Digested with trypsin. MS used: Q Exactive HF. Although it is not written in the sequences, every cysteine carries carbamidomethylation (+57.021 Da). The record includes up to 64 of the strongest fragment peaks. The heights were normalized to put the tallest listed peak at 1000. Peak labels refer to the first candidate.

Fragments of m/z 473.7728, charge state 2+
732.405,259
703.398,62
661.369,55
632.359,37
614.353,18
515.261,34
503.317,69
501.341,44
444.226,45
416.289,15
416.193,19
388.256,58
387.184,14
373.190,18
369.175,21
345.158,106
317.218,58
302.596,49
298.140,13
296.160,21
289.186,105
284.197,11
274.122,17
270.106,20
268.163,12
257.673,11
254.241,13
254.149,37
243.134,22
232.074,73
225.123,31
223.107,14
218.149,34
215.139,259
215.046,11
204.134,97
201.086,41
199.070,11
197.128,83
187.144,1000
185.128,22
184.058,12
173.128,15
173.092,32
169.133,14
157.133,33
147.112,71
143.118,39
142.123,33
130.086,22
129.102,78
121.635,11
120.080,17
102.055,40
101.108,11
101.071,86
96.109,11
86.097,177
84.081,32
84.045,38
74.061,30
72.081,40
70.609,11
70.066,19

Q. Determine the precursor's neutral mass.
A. First m/z − 1.00728, then × 2: 945.531 Da.

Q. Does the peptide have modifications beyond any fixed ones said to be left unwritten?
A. No, nothing to report.

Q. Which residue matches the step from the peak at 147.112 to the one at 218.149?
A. Gap of 71.037 observed, consistent with residue mass 71.037 for alanine (A).

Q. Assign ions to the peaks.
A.
| m/z | ion |
|---|---|
| 72.081 | Imm-V |
| 74.061 | a1 |
| 84.081 | Imm-K-NH3 |
| 86.097 | Imm-L/I |
| 101.108 | Imm-K |
| 129.102 | y1-H2O |
| 130.086 | y1-NH3 |
| 147.112 | y1 |
| 157.133 | int. IA-CO |
| 185.128 | int. IA |
| 187.144 | a2 |
| 197.128 | b2-H2O |
| 215.139 | b2 |
| 218.149 | y2 |
| 232.074 | int. AC |
| 268.163 | b3-H2O |
| 274.122 | int. CL |
| 284.197 | int. LVA |
| 289.186 | y3 |
| 345.158 | int. IAC |
| 373.190 | int. CLV |
| 388.256 | y4 |
| 444.226 | int. ACLV |
| 501.341 | y5 |
| 661.369 | y6 |
| 732.405 | y7 |

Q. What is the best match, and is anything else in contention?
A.
1) TIACLVAAK, secure, 99%